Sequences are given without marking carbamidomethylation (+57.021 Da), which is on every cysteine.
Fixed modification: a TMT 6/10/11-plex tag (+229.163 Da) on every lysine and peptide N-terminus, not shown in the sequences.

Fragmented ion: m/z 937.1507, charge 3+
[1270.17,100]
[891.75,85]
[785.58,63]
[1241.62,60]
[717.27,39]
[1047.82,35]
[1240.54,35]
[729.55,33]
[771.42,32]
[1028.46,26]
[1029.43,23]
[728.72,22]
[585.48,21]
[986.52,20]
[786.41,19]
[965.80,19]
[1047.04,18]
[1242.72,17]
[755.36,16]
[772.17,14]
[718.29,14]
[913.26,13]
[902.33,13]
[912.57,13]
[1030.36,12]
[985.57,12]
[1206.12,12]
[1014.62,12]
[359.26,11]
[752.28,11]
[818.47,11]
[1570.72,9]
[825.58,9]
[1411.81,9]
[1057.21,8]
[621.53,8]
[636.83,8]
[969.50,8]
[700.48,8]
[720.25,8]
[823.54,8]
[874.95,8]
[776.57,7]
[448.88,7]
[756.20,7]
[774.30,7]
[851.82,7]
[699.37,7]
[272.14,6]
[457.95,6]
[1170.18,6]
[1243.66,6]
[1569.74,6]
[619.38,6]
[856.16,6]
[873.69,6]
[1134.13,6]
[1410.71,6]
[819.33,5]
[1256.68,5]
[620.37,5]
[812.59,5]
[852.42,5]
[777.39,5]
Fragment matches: y2 272.14, y7 755.36, y9 1028.46, y11 1240.54, y13 1410.71, y17(2+) 912.57, y20(2+) 1047.04, b4 717.27, b4(2+) 359.26, b5 818.47, b7 986.52, b11(2+) 700.48, b12(2+) 728.72, b13 1569.74, b13(2+) 785.58, b15(2+) 891.75, b4-18 699.37, b7-17 969.50, b13-18(2+) 776.57, b4 iso1 718.29, y7 iso1 756.20, b5 iso1 819.33
Match: RESN[Deamidated]TPAPSTQGLPDSWGIIAEPR
Chance of being right: 95%
Also possible: n/a
PTMs: deamidation on N4
Chemical formula: C119[13C]4H194N33[15N]O41
Intensity explained: 41%
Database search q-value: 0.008
Protein match: Insulin receptor substrate 4 (IRS4, O14654)
Protein positions: 929-952
Protein's organism: Homo sapiens
Observed mass: 2808.430 Da
Residues the ladder does not order: R1-N4, P6-A7, P8-Q11, P14-D15, S16-W17, G18-E22, P23-R24

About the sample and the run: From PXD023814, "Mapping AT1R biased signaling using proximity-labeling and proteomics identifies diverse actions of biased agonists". Species sampled: Homo sapiens. Experimental condition: material: cells (streptavidin-enriched proximity-labeled proteins); genotype: doxycycline-inducible AT1R-APEX overexpression; extract: biotin-streptavidin enrichment; method: TMT multiplexed labeling, Orbitrap. Digestion protease: trypsin. The fragmentation method was CID. The fragment scans are low resolution (about ±0.5 m/z).